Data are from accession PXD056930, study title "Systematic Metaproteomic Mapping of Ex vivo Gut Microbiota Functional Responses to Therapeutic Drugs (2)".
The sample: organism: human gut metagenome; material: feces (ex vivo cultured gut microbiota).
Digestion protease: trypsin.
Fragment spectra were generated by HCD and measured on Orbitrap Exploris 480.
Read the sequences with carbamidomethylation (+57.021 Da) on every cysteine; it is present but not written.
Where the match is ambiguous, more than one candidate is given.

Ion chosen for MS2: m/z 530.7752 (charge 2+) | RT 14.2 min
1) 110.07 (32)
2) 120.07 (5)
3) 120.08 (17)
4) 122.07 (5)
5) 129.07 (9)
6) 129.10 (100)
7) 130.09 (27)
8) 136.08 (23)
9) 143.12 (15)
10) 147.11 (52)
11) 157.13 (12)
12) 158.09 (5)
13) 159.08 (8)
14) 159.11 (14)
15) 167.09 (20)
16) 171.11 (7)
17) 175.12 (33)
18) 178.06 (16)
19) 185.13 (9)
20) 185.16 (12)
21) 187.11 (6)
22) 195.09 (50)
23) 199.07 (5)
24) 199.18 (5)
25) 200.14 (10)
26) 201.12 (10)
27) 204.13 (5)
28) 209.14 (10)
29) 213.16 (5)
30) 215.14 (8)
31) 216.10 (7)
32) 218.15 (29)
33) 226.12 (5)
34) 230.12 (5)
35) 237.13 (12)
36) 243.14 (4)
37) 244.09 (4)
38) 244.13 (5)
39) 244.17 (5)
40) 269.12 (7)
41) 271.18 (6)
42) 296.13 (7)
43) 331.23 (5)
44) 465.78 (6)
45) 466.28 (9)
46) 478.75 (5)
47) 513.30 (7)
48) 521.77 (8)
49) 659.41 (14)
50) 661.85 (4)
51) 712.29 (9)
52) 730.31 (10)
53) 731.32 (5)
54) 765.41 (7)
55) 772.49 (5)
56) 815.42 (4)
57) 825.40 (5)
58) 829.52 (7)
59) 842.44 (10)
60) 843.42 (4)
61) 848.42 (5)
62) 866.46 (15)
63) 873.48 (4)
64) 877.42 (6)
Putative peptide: GHTGTEFIAK
P(correct): 0.99
Modified residues: none; Formula: C47H73N13O15; Backbone bonds with an ion: 5 of 9; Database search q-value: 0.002; Specificity: one end was not made by the enzyme; Order not shown by the fragments: G1-H2, G4-F7
Peak annotations: 110.07 (Imm-H), 120.08 (Imm-F), 129.10 (y_1-H2O), 130.09 (y_1-NH3), 147.11 (y_1), 167.09 (a_2), 195.09 (b_2), 200.14 (y_2-H2O), 201.12 (y_2-NH3), 218.15 (y_2), 296.13 (b_3), 331.23 (y_3), 521.77 (precursor-H2O^2), 712.29 (b_7-H2O), 730.31 (b_7), 765.41 (y_7), 825.40 (b_8-H2O), 866.46 (y_8)